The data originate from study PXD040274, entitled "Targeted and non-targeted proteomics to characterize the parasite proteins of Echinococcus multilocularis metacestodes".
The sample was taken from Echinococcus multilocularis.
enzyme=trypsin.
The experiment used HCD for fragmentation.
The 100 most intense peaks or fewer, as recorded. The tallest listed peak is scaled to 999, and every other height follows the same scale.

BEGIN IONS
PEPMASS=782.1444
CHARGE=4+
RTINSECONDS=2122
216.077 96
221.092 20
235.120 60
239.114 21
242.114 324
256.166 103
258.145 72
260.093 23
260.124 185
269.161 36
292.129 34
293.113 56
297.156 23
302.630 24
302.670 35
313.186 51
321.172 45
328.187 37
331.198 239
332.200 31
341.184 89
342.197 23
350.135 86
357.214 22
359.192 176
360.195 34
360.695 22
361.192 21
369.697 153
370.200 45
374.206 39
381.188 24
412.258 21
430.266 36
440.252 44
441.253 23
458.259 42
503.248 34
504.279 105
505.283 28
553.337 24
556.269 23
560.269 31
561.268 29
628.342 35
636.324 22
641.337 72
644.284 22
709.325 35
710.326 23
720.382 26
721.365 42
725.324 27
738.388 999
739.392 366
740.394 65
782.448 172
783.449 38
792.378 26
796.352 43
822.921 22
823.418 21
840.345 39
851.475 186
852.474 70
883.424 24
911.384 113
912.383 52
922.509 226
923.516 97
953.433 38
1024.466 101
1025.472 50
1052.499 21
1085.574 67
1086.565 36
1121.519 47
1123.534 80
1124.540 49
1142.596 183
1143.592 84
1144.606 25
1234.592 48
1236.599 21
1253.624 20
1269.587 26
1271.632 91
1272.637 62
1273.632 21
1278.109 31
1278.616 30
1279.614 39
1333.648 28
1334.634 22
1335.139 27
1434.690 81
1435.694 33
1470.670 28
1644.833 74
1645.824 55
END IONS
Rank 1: TTGVVLDSGDGVTHAAPIYEGYALPHSIER
Assignment confidence: 99%
Mods: none
Elemental formula: C138H213N37O46
Precursor mass error: +0.6 ppm
Intensity explained: 76%
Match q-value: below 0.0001
Source protein: Beta centractin (EmuJ_000994000, A0A068YIV9)
Organism: Echinococcus multilocularis
Neutral mass: 3124.548 Da
Ion assignments: 504.28 (y4), 641.34 (y5), 321.17 (y5^2), 738.39 (y6), 369.70 (y6^2), 851.48 (y7), 922.51 (y8), 1085.57 (y9), 1142.60 (y10), 1271.63 (y11), 636.32 (y11^2), 1434.69 (y12), 1644.83 (y14), 822.92 (y14^2), 1278.11 (y24^2), 1334.63 (y25^2), 260.12 (b3), 359.19 (b4), 458.26 (b5), 720.38 (y6-H2O), 721.37 (y6-NH3), 1253.62 (y11-H2O), 1269.59 (y24-NH3^2), 242.11 (b3-H2O), 341.18 (b4-H2O), 440.25 (b5-H2O), 553.34 (b6-H2O), 331.20 (a4), 430.27 (a5), 221.09 (internal GY), 235.12 (internal PH), 239.11 (internal TH), 256.17 (internal GVV), 258.15 (internal TGV), 292.13 (internal GYA), 293.11 (internal YE), 328.19 (internal VLD), 350.14 (internal YEG), 357.21 (internal TGVV), 374.21 (internal PIY), 381.19 (internal THAA), 503.25 (internal PIYE), 560.27 (internal PIYEG), 332.20 (a4 iso1), 360.20 (b4 iso1), 370.20 (y6^2 iso1), 441.25 (b5-H2O iso1), 505.28 (y4 iso1), 739.39 (y6 iso1), 740.39 (y6 iso2), 823.42 (y14^2 iso1), 852.47 (y7 iso1), 923.52 (y8 iso1), 1143.59 (y10 iso1), 1272.64 (y11 iso1), 1273.63 (y11 iso2), 1278.62 (y24^2 iso1), 1335.14 (y25^2 iso1), 1435.69 (y12 iso1), 1645.82 (y14 iso1)